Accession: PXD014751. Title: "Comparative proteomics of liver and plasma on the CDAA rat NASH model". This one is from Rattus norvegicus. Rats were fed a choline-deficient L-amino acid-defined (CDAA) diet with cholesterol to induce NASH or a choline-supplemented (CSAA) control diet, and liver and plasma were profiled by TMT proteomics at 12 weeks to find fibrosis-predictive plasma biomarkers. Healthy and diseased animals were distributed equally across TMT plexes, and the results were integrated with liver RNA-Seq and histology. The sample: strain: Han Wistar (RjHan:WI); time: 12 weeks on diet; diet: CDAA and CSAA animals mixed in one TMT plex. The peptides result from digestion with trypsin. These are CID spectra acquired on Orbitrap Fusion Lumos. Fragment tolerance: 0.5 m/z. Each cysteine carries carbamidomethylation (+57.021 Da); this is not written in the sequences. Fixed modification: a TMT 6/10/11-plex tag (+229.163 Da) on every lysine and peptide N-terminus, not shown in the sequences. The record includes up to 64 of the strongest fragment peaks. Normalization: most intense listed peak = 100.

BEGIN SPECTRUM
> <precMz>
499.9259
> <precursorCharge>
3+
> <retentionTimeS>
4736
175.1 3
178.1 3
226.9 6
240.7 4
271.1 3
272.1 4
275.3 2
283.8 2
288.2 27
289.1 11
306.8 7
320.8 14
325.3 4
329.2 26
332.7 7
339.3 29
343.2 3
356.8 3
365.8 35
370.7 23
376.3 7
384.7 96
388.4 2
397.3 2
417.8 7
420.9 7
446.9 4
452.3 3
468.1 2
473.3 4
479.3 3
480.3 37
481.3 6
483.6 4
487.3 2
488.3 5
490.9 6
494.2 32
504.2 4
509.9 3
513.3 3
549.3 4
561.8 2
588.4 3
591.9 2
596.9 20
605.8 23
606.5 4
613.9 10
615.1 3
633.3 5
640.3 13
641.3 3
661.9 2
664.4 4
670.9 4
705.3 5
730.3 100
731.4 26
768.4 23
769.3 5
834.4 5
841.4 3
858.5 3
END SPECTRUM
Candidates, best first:
1. LHCQPESELR 99%
Modifications: only the fixed ones; Formula: C60[13C]4H105N18[15N]O20S; Backbone bonds with an ion: 8 of 9; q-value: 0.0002; Precursor neutral mass: 1496.756 Da; Residues whose order the peaks leave open: S7-E8
Fragment ions: 730.3 -> y6 | 384.7 -> b4^2 | 480.3 -> b2 | 365.8 -> y6^2 | 494.2 -> prec-18^3 | 288.2 -> y2 | 731.4 -> y6 isotope | 768.4 -> b4 | 605.8 -> b8^2 | 596.9 -> b8-18^2 | 320.8 -> b3^2 | 640.3 -> b3 | 481.3 -> b2 isotope | 769.3 -> b4 isotope | 633.3 -> y5 | 504.2 -> y4 | 343.2 -> b1 | 641.3 -> b3 isotope | 175.1 -> y1 | 452.3 -> a2 | 858.5 -> y7 | 271.1 -> y2-17 | 487.3 -> y4-17